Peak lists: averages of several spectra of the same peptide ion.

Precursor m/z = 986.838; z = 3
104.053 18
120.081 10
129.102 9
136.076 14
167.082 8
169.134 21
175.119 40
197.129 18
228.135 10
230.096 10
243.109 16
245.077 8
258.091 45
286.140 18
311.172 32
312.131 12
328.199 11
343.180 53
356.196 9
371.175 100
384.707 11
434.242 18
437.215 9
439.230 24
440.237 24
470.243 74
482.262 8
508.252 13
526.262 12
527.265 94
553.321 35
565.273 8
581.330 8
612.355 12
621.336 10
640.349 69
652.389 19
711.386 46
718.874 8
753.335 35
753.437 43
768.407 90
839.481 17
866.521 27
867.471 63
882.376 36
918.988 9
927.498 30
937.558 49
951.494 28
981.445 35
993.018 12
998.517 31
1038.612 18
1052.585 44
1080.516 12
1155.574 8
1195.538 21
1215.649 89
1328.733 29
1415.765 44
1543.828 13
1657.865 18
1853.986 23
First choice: M(+15.99)C(+57.02)GIVGIAGVMPVNQSIYDALTVLQHR
Confidence in the match: fair, 70%
Other candidates: MC(+57.02)GIVGIAGVM(+15.99)PVNQSIYDALTVLQHR - speculative, 25%
Marked peaks, taking the likeliest candidate:
m/z 104.053: imm M
m/z 136.076: imm Y
m/z 175.119: y1
m/z 228.135: int(AGV)
m/z 311.172: int(PVN)
m/z 439.230: int(PVNQ)
m/z 440.237: y3
m/z 526.262: int(PVNQS)
m/z 553.321: y4
m/z 652.389: y5
m/z 753.437: y6
m/z 866.521: y7
m/z 918.988: y16-17^2+
m/z 927.498: y16^2+
m/z 937.558: y8
m/z 993.018: y17^2+
m/z 1052.585: y9
m/z 1215.649: y10
m/z 1328.733: y11
m/z 1415.765: y12
m/z 1543.828: y13
m/z 1657.865: y14
m/z 1853.986: y16

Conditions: The sample is from Escherichia coli. Fragment ions were generated by HCD.